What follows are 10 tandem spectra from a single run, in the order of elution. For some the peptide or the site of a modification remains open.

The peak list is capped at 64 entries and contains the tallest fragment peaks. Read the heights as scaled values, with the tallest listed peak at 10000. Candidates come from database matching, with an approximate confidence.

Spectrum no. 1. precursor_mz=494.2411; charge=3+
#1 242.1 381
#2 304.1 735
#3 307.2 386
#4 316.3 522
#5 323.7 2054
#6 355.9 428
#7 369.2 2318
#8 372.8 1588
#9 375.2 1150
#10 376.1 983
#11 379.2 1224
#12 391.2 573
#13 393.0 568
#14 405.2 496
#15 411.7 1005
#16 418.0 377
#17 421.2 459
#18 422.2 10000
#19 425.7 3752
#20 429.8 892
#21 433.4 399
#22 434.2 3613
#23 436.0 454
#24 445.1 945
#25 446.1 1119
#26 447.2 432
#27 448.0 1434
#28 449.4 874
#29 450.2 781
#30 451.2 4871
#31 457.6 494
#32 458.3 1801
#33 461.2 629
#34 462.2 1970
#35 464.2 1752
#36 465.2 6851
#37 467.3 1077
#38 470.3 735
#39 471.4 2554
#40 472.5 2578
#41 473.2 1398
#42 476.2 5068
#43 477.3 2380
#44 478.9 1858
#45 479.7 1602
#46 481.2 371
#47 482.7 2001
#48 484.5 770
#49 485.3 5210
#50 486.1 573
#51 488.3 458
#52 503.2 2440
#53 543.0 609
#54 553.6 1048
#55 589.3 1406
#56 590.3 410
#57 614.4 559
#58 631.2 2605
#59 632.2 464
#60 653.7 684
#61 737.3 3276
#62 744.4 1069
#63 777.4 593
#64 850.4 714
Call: (tmt)-AEC(cam)M(ox)LQQAER
Match confidence: 99%
PTMs: a TMT 6/10/11-plex tag on the N-terminus, carbamidomethylation on C3 and oxidation on M4
Elemental formula: C56[13C]4H102N17[15N]O21S2
Explained intensity: 22%
Bonds covered: 7 of 9
Observed mass: 1479.701 Da
What each peak is:
mz,ion
304.1,y2 +ER
375.2,y3 +A
503.2,y4 +Q
631.2,y5 +Q
316.3,y5++
744.4,y6 +L
372.8,y6++
446.1,y7++ +M(ox)
737.3,b4
850.4,b5 +L
425.7,b5++
553.6,b7++ +QQ
589.3,b8++ +A
653.7,b9++ +E
632.2,y5 13C

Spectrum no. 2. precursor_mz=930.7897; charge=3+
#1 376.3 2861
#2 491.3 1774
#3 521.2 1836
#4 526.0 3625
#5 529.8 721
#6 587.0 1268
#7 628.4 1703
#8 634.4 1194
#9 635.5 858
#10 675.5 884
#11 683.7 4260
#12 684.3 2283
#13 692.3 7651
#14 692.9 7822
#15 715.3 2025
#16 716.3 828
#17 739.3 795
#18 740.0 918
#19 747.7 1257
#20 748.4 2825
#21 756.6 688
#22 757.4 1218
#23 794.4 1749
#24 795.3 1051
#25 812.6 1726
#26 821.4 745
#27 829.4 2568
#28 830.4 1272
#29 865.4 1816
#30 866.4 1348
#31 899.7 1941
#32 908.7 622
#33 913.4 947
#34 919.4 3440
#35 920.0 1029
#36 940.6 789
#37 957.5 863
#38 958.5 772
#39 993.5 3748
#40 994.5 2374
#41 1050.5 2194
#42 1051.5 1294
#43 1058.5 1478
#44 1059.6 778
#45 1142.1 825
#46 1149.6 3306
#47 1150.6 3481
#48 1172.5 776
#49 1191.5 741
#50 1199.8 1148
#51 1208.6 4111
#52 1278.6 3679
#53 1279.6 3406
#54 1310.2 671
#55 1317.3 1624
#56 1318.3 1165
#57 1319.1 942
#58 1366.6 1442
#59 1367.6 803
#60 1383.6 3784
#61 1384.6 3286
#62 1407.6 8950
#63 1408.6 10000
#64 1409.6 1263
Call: (tmt)-YQLC(cam)AQGVEEPNNTQNSHDK(tmt)
Match confidence: 99%
PTMs: a TMT 6/10/11-plex tag on the N-terminus, carbamidomethylation on C4 and a TMT 6/10/11-plex tag on K20
Elemental formula: C111[13C]8H186N32[15N]2O41S
Explained intensity: 60%
Bonds covered: 18 of 19
Observed mass: 2789.347 Da
What each peak is:
mz,ion
376.3,y1 +K(tmt)
491.3,y2 +D
628.4,y3 +H
715.3,y4 +S
829.4,y5 +N
957.5,y6 +Q
1058.5,y7 +T
529.8,y7++
1172.5,y8 +N
587.0,y8++
1383.6,y10 +PN
692.3,y10++
821.4,y12++ +EE
899.7,y14++ +GV
1199.8,y19++
521.2,b2 +(tmt)-YQ
634.4,b3 +L
794.4,b4 +C(cam)
865.4,b5 +A
993.5,b6 +Q
1050.5,b7 +G
526.0,b7++
1149.6,b8 +V
1278.6,b9 +E
1407.6,b10 +E
1150.6,b18++
940.6,y6-NH3
1366.6,y10-NH3
716.3,y4 13C
795.3,b4 13C
830.4,y5 13C
994.5,b6 13C
1051.5,b7 13C
1059.6,y7 13C
1279.6,b9 13C
1367.6,y10-NH3 13C
1384.6,y10 13C

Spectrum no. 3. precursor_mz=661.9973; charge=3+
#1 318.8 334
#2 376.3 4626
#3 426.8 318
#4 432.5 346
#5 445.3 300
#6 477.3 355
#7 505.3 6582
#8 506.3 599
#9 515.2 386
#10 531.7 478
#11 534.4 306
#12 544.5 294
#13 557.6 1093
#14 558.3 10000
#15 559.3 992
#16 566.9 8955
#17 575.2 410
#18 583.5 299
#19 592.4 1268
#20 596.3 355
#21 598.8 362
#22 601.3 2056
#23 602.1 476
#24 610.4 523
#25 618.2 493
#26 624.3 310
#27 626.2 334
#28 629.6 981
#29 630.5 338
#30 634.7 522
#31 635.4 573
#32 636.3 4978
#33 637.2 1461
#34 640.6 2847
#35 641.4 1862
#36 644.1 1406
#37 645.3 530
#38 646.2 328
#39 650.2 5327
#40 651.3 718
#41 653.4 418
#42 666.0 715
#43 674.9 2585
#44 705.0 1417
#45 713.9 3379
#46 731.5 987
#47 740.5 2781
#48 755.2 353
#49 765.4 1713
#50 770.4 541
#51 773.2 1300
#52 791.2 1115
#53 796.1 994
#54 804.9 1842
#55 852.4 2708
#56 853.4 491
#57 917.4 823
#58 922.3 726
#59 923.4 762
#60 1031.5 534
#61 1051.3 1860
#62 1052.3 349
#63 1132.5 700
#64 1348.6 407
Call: (tmt)-NTLPDM(ox)NTSEMEK(tmt)
Match confidence: 99%
PTMs: a TMT 6/10/11-plex tag on the N-terminus, oxidation on M6 and a TMT 6/10/11-plex tag on K13
Elemental formula: C76[13C]8H140N18[15N]2O30S2
Explained intensity: 68%
Bonds covered: 9 of 12
Observed mass: 1982.970 Da
What each peak is:
mz,ion
376.3,y1 +K(tmt)
505.3,y2 +E
636.3,y3 +M
318.8,y3++
765.4,y4 +E
852.4,y5 +S
426.8,y5++
477.3,y6++ +T
534.4,y7++ +N
713.9,y10++ +PDM(ox)
445.3,b2 +(tmt)-NT
558.3,b3 +L
917.4,b6 +PDM(ox)
1031.5,b7 +N
1132.5,b8 +T
566.9,b8++
610.4,b9++ +S
1348.6,b10 +E
674.9,b10++
740.5,b11++ +M
804.9,b12++ +E
598.8,y8-H2O++
705.0,y10-H2O++
601.3,b9-H2O++
731.5,b11-H2O++
796.1,b12-H2O++
506.3,y2 13C
559.3,b3 13C
637.2,y3 13C
853.4,y5 13C

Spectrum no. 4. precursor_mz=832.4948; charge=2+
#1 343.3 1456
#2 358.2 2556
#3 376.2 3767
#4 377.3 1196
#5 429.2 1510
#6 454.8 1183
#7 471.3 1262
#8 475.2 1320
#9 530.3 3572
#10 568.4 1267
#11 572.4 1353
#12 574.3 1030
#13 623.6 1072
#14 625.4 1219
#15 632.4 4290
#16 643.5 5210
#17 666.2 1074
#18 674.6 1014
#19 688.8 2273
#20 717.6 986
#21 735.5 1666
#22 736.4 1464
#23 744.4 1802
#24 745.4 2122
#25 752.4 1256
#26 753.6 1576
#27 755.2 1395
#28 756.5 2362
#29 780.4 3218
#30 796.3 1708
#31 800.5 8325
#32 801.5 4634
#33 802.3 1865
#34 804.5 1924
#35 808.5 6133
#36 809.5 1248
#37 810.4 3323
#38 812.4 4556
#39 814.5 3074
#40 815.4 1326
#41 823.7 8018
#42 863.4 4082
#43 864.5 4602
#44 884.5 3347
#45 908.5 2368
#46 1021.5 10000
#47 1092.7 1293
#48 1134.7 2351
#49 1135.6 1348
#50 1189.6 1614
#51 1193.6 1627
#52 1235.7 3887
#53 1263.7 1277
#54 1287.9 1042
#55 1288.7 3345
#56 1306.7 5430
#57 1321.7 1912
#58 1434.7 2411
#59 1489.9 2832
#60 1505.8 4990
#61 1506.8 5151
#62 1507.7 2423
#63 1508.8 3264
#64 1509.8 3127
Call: (tmt)-QATLHQLNQILR
Match confidence: 99%
PTMs: a TMT 6/10/11-plex tag on the N-terminus
Elemental formula: C70[13C]4H127N22[15N]O20
Explained intensity: 39%
Bonds covered: 9 of 11
Observed mass: 1662.975 Da
What each peak is:
mz,ion
756.5,y6
884.5,y7 +Q
1021.5,y8 +H
1134.7,y9 +L
1235.7,y10 +T
1306.7,y11 +A
358.2,b1 +(tmt)-Q
429.2,b2 +A
530.3,b3 +T
780.4,b5 +LH
908.5,b6 +Q
454.8,b6++
1263.7,b9 +LNQ
632.4,b9++
688.8,b10++ +I
1489.9,b11 +L
752.4,a5
625.4,b4-H2O or y5-H2O
643.5,y5 or b4
823.7,parent-H2O++

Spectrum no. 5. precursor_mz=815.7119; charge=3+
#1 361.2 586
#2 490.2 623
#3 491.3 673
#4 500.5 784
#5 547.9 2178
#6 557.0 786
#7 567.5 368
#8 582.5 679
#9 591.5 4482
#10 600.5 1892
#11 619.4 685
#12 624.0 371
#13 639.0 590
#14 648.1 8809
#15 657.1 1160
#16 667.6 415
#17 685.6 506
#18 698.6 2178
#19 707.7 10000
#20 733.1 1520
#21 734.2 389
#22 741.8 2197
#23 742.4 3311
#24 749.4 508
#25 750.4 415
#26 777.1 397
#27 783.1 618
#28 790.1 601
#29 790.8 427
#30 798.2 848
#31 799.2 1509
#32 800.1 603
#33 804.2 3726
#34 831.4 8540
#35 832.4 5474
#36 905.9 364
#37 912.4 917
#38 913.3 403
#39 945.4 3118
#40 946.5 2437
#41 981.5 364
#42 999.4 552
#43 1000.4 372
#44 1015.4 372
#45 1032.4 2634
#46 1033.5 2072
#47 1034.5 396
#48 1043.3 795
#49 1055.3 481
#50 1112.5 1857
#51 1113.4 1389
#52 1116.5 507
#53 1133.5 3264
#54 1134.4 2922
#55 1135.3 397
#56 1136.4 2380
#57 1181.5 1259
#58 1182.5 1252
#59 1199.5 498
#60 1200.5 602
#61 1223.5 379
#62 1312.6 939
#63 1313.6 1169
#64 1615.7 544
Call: (tmt)-QSSGC(cam)YSLSITSNPDEEWR
Match confidence: 99%
PTMs: a TMT 6/10/11-plex tag on the N-terminus and carbamidomethylation on C5
Elemental formula: C100[13C]4H158N27[15N]O38S
Explained intensity: 71%
Bonds covered: 13 of 18
Observed mass: 2444.114 Da
What each peak is:
mz,ion
361.2,y2 +WR
490.2,y3 +E
619.4,y4 +E
831.4,y6 +PD
945.4,y7 +N
1032.4,y8 +S
1133.5,y9 +T
624.0,y10++ +I
749.4,b5
912.4,b6 +Y
999.4,b7 +S
1112.5,b8 +L
1199.5,b9 +S
600.5,b9++
1312.6,b10 +I
657.1,b10++
707.7,b11++ +T
1136.4,b18++
1015.4,y8-NH3
1116.5,y9-NH3
981.5,b7-H2O
1181.5,b9-H2O
591.5,b9-H2O++
648.1,b10-H2O++
698.6,b11-H2O++
741.8,b12-H2O++
832.4,y6 13C
913.3,b6 13C
1000.4,b7 13C
1033.5,y8 13C
1113.4,b8 13C
1134.4,y9 13C

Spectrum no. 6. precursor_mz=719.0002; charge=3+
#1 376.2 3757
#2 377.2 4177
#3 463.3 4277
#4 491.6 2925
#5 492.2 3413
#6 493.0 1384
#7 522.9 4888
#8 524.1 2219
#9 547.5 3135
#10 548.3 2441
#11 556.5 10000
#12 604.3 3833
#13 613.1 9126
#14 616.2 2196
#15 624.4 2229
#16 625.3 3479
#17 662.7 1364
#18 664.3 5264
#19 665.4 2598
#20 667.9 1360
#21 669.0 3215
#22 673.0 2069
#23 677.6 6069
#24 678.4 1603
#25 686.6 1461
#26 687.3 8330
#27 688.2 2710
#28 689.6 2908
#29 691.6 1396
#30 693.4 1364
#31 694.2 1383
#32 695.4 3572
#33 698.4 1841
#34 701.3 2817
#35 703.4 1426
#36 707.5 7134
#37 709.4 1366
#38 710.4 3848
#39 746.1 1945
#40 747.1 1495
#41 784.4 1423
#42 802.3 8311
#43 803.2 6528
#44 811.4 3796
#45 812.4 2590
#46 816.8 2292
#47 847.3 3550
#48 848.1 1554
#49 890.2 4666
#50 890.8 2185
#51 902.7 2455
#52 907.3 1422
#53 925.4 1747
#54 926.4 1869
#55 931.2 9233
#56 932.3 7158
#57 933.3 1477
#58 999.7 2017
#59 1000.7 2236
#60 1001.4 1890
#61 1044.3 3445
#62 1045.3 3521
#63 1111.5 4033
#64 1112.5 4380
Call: (tmt)-YVTAFNGELEDYM(ox)SDR
Match confidence: 99%
PTMs: a TMT 6/10/11-plex tag on the N-terminus and oxidation on M13
Elemental formula: C91[13C]4H140N21[15N]O33S
Explained intensity: 49%
Bonds covered: 10 of 15
Observed mass: 2153.979 Da
What each peak is:
mz,ion
377.2,y3 +SDR
524.1,y4 +M(ox)
687.3,y5 +Y
802.3,y6 +D
931.2,y7 +E
1044.3,y8 +L
522.9,y8++
673.0,y11++ +NGE
746.1,y12++ +F
492.2,b2 +(tmt)-YV
664.3,b4 +TA
811.4,b5 +F
925.4,b6 +N
1111.5,b8 +GE
556.5,b8++
613.1,b9++ +L
677.6,b10++ +E
816.8,b12++ +DY
890.2,b13++ +M(ox)
547.5,b8-H2O++
493.0,b2 13C
665.4,b4 13C
688.2,y5 13C

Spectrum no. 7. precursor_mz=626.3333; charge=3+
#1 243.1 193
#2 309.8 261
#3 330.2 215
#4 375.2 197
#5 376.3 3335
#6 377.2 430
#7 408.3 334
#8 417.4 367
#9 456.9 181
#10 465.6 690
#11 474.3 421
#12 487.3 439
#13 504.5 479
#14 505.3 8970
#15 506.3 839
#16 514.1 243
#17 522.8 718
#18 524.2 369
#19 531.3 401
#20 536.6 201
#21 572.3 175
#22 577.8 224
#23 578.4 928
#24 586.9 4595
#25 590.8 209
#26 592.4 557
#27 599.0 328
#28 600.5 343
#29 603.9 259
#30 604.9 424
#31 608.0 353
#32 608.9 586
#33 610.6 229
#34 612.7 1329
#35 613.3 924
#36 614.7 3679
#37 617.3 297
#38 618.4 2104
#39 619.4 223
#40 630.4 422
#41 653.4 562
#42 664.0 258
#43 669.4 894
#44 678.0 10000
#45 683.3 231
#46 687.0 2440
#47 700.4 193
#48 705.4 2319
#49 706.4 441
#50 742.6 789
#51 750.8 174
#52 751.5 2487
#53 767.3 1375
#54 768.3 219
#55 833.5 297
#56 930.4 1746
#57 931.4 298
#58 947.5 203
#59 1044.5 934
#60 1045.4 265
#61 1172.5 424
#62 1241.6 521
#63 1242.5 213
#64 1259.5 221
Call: (tmt)-FFENYNQSLEK(tmt)
Match confidence: 99%
PTMs: a TMT 6/10/11-plex tag on the N-terminus and a TMT 6/10/11-plex tag on K11
Elemental formula: C81[13C]8H131N17[15N]2O25
Explained intensity: 60%
Bonds covered: 9 of 10
Observed mass: 1875.978 Da
What each peak is:
mz,ion
376.3,y1 +K(tmt)
505.3,y2 +E
618.4,y3 +L
309.8,y3++
705.4,y4 +S
833.5,y5 +Q
417.4,y5++
947.5,y6 +N
474.3,y6++
612.7,y8++ +NY
524.2,b2 +(tmt)-FF
653.4,b3 +E
767.3,b4 +N
930.4,b5 +Y
1044.5,b6 +N
522.8,b6++
1172.5,b7 +Q
586.9,b7++
1259.5,b8 +S
630.4,b8++
687.0,b9++ +L
751.5,b10++ +E
487.3,y2-H2O
577.8,b7-H2O++
1241.6,b8-H2O
619.4,y3 13C
706.4,y4 13C
768.3,b4 13C
931.4,b5 13C
1045.4,b6 13C
1242.5,b8-H2O 13C

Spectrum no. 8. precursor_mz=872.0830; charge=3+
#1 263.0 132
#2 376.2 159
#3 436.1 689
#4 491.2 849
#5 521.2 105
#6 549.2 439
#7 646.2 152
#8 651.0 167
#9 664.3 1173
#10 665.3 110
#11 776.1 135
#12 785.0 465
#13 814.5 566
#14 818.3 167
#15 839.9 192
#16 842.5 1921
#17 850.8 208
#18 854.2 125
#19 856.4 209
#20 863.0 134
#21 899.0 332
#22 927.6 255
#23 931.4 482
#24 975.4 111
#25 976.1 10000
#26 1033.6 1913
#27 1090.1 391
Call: (ac)-MDM(ox)LDPGLDPAASATAAAAASHDK(tmt)
Match confidence: 45%
Competing matches: (ac)-M(ox)DMLDPGLDPAASATAAAAASHDK(tmt), 45%
Observed mass: 2613.227 Da
What each peak is (top candidate):
mz,ion
491.2,y2 +DK(tmt)
785.0,y15++
842.5,y16++ +D
899.0,y17++ +L
927.6,y18++ +G
976.1,y19++ +P
1033.6,y20++ +D
1090.1,y21++ +L
814.5,y23+++ +DM(ox)
436.1,b3 +(ac)-MDM(ox)
549.2,b4 +L
664.3,b5 +D
818.3,b7 +PG
931.4,b8 +L
665.3,b5 13C

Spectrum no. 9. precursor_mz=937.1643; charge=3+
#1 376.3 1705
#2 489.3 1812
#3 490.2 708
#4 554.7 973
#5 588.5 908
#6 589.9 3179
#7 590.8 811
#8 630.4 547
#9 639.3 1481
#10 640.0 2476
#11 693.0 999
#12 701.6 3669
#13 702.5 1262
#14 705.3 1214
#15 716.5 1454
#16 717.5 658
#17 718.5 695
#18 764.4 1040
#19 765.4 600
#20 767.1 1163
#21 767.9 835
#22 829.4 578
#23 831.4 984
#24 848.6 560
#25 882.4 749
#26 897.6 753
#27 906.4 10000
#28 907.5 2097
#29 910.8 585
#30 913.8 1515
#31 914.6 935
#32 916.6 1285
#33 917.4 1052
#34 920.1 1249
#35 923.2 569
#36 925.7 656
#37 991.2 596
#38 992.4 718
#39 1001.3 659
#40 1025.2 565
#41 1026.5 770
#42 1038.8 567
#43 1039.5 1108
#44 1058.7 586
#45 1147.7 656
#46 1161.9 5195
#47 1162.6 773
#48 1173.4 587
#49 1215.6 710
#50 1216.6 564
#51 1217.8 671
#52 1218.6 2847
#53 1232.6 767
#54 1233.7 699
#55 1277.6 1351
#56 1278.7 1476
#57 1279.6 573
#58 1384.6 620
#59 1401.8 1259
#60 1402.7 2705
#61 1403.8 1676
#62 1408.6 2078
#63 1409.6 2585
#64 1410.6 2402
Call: (tmt)-STSDGSPVM(ox)AVMPGTTDTIQVLK(tmt)
Match confidence: 90%
PTMs: a TMT 6/10/11-plex tag on the N-terminus, oxidation on M9 and a TMT 6/10/11-plex tag on K23
Elemental formula: C114[13C]8H207N27[15N]2O41S2
Explained intensity: 31%
Bonds covered: 9 of 22
Observed mass: 2808.471 Da
What each peak is:
mz,ion
376.3,y1 +K(tmt)
489.3,y2 +L
588.5,y3 +V
716.5,y4 +Q
1401.8,y11
701.6,y11++
767.1,y12++ +M
925.7,y15++ +M(ox)AV
764.4,b6
589.9,b10++
1277.6,b11 +V
639.3,b11++
1408.6,b12 +M
705.3,b12++
1217.8,b22++
916.6,y15-H2O++
630.4,b11-H2O++
490.2,y2 13C
717.5,y4 13C
765.4,b6 13C

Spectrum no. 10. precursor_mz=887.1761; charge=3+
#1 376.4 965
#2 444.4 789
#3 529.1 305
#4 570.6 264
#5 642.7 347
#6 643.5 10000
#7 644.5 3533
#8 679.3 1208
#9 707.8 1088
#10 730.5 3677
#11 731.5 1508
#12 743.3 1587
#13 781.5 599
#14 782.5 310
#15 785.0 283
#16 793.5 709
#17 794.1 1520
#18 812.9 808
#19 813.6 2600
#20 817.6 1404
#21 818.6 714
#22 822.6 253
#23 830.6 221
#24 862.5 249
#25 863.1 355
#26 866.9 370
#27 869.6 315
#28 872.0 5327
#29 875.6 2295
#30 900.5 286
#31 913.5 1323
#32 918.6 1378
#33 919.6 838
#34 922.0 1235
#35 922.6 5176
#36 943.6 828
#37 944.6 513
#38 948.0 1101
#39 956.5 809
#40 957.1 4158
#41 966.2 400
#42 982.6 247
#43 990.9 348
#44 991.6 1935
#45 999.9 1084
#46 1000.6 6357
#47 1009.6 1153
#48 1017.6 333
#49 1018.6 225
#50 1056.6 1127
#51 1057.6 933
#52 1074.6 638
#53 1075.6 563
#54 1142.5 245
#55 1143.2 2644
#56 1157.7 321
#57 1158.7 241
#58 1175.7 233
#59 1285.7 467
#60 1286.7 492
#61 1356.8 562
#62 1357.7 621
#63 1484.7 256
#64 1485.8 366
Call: (tmt)-TIPMSAIITQAGATGVTSSPGIK(tmt)
Match confidence: 99%
PTMs: a TMT 6/10/11-plex tag on the N-terminus and a TMT 6/10/11-plex tag on K23
Elemental formula: C111[13C]8H205N27[15N]2O36S
Explained intensity: 47%
Bonds covered: 14 of 22
Observed mass: 2658.506 Da
What each peak is:
mz,ion
376.4,y1 +K(tmt)
643.5,y4 +PGI
730.5,y5 +S
817.6,y6 +S
918.6,y7 +T
1017.6,y8 +V
1074.6,y9 +G
1175.7,y10 +T
444.4,b2 +(tmt)-TI
830.6,b6
943.6,b7 +I
1285.7,b10 +ITQ
1356.8,b11 +A
707.8,b12++ +G
872.0,b16++
922.0,b17++ +T
679.3,b11++ or y13-H2O++
743.3,b13++ or y14-H2O++
1056.6,b8 or y9-H2O
644.5,y4 13C
818.6,y6 13C
919.6,y7 13C
944.6,b7 13C
1018.6,y8 13C

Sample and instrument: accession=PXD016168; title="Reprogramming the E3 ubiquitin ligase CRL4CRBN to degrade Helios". Biological source: Homo sapiens. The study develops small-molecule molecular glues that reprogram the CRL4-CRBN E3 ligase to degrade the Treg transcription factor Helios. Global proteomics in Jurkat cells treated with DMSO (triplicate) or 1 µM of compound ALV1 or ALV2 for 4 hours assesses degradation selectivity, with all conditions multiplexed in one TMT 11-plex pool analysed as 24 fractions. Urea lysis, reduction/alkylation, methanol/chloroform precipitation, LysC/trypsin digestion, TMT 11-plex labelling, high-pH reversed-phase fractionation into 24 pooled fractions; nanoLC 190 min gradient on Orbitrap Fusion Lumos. Experimental condition: run type: fraction series; strain: Jurkat; material: cells; health: T-cell acute lymphoblastic leukemia cell line; time: 4 hours; tmt channels: vehicle (DMSO) x3, ALV1 1 µM, ALV2 1 µM; fraction: 5. The sample was digested using trypsin. The peptide ions were fragmented by CID; the mass spectrometer was Orbitrap Fusion Lumos. Low-resolution MS/MS; allow 0.5 m/z on fragment masses.